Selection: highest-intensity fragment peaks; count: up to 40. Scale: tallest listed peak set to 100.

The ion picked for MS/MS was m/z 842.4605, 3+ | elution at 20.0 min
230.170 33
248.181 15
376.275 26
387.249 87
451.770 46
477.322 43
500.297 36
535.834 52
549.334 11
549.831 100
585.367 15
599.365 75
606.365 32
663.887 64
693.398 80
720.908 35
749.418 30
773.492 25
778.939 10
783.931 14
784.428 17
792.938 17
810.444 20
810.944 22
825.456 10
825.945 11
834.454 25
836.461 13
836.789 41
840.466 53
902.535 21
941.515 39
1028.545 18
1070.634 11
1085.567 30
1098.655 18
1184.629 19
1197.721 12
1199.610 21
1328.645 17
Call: [TMT6plex]-AK[TMT6plex]DEPVVENGSTFSETK[TMT6plex]
Confidence: 99%
Calculated mass: 2524.3629 Da
Explained intensity: 84%
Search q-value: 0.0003
Explained peaks: 230.17 -> cleaved tag, 376.28 -> y1, 387.25 -> b3++, 451.77 -> b4++, 477.32 -> y2, 500.30 -> b5++, 549.83 -> b6++, 599.37 -> b7++, 606.37 -> y3, 663.89 -> b8++, 693.40 -> y4, 720.91 -> b9++, 749.42 -> b10++, 773.49 -> b3, 783.93 -> b11-H2O++, 784.43 -> b11-NH3++, 792.94 -> b11++, 834.45 -> b12-H2O++, 836.46 -> p-H2O+++, 836.79 -> p-NH3+++, 840.47 -> y5, 902.54 -> b4, 941.52 -> y6, 1028.55 -> y7, 1085.57 -> y8, 1098.66 -> b6, 1197.72 -> b7, 1199.61 -> y9, 1328.65 -> y10

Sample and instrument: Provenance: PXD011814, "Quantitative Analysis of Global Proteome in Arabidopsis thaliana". Biological source: Arabidopsis thaliana. Sample details: material: seedling. Protease used: trypsin. The instrument in this experiment was Q Exactive; ions were fragmented by HCD.